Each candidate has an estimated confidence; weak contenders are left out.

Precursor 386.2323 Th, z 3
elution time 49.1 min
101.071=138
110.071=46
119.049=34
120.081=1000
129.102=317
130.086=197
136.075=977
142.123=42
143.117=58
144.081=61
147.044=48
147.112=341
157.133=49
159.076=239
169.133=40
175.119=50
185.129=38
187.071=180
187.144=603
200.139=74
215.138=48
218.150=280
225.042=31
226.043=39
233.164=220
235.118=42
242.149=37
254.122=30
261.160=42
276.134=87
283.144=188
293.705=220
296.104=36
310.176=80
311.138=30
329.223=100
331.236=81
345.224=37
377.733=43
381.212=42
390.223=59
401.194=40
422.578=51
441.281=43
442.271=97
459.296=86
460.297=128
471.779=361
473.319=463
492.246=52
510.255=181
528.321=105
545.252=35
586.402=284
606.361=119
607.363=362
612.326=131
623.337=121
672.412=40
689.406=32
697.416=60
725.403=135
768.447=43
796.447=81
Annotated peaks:
147.112  y1 +K
218.150  y2 +A
331.236  y3 +I
672.412  y6 +PPF
471.779  y8^2+ +NR
528.321  y9^2+ +I
215.138  b2 +TI
129.102  y1-H2O
130.086  y1-NH3
200.139  y2-H2O
187.144  a2
120.081  immonium F
Top candidate: TINRPPFIAK
Chance of being right: 99%
Chemical formula: C54H89N15O13
Precursor mass error: -1.2 ppm
Explained intensity: 37%
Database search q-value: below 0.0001
Neutral mass: 1155.675 Da

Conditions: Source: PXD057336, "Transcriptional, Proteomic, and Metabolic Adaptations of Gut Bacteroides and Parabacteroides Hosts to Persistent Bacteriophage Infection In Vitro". The protease here was trypsin. These are HCD spectra acquired on Orbitrap Exploris 480.